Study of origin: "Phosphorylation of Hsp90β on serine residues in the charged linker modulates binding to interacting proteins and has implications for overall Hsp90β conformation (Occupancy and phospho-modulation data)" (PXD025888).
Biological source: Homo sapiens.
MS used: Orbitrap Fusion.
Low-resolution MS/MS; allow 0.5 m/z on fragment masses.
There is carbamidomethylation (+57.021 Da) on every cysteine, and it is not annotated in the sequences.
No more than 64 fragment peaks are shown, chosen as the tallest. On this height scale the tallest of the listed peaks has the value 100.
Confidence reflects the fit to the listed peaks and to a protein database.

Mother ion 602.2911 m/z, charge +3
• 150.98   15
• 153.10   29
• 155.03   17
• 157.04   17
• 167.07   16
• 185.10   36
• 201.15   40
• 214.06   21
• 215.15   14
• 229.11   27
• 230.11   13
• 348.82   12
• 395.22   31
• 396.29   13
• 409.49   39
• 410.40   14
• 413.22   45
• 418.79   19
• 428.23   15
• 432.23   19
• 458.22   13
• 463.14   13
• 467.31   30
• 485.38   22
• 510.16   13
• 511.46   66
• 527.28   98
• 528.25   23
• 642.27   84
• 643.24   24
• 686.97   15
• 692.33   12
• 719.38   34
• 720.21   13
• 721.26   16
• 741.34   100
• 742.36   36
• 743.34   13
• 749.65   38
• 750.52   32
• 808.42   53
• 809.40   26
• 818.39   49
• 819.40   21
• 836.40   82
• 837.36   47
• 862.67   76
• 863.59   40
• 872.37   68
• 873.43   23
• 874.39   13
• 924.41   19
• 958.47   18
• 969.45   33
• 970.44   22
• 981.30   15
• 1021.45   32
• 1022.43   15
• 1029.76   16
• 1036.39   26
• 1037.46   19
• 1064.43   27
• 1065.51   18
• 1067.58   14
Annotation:
y1	185.10
y3	413.22
y4	527.28
y5	642.27
y6	741.34
y7	872.37
y8	969.45
y8++	485.38
b6	692.33
b8	836.40
b8++	418.79
b9++	467.31
b10	1064.43
y1-H2O	167.07
y3-H2O	395.22
b9-H2O++	458.22
y4 isotope	528.25
y5 isotope	643.24
y6 isotope	742.36
b8 isotope	837.36
y7 isotope	873.43
y8 isotope	970.44
b10 isotope	1065.51
Suggested sequence: IER[Label:13C(6)15N(4)]PGEGSPMVDNPMR[Label:13C(6)15N(4)] - 99%
Mods: a heavy SILAC label on R3 and a heavy SILAC label on R16
Chemical formula: C61[13C]12H121N15[15N]8O25S2
Precursor mass error: +0.2 ppm
Explained intensity: 47%
Taxon: Homo sapiens
Observed mass: 1803.851 Da
Residues whose order the peaks leave open: I1-E6, G7-S8, P14-M15